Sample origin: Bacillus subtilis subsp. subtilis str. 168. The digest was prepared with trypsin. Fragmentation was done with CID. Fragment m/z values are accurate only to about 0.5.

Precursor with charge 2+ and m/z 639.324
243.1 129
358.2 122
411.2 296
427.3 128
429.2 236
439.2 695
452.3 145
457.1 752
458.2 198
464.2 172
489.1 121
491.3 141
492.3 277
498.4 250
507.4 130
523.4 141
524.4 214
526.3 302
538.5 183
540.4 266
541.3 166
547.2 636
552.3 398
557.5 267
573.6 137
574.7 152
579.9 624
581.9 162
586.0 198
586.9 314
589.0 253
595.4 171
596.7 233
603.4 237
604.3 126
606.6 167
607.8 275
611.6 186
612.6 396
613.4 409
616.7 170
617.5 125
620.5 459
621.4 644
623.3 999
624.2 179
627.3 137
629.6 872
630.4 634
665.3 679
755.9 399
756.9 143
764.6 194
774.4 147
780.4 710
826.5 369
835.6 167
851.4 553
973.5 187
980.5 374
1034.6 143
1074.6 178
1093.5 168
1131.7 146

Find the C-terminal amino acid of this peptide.
Threonine, i.e. T.

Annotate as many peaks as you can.
ion	m/z
y3	439.2
y5	665.3
y6	780.4
y7	851.4
y8	980.5
y9	1093.5
y9++	547.2
b4	427.3
b5	498.4
b6	613.4
b10++	579.9

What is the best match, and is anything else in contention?
ALLEADPEYRT
Estimated confidence: very strong, 99%
Could also be: nothing close

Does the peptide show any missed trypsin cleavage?
1 (after R10).